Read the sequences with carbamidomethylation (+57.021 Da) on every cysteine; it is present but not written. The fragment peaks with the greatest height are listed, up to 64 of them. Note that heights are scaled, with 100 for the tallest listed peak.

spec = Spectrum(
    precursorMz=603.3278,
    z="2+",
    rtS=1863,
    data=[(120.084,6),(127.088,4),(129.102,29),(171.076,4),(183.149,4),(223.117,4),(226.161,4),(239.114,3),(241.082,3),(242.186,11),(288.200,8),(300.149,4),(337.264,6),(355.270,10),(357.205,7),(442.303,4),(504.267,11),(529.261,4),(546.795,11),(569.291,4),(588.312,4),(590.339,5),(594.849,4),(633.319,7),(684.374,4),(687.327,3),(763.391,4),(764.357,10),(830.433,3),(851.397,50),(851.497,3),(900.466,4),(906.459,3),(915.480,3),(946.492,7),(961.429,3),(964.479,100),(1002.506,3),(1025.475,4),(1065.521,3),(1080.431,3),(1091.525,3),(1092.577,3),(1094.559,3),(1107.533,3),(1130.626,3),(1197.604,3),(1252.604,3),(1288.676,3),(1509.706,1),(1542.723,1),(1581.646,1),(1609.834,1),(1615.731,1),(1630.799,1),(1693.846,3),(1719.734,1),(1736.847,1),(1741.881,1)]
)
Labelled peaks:
y2 288.200
y5 633.319
y6 764.357
y7 851.397
y8 964.479
y9 1092.577
y9 2+ 546.795
b2 242.186
b3 355.270
b4 442.303
b3-H2O 337.264
b6-H2O 684.374
b8-H2O 900.466
Proposed peptide: IKLSMESELR [near certain, 99%]
Precursor error: -6.2 ppm | Matched intensity: 56% | Backbone bonds with an ion: 6 of 9 | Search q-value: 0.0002 | Measured neutral mass: 1204.641 Da

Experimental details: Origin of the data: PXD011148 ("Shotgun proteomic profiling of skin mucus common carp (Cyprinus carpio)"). The sample comes from Cyprinus carpio. Conditions of this sample: material: skin mucus; treatment: non-exposed control; group: non-exposed control. The proteins had been digested by trypsin. The mass spectrometer used for acquisition was TripleTOF 5600.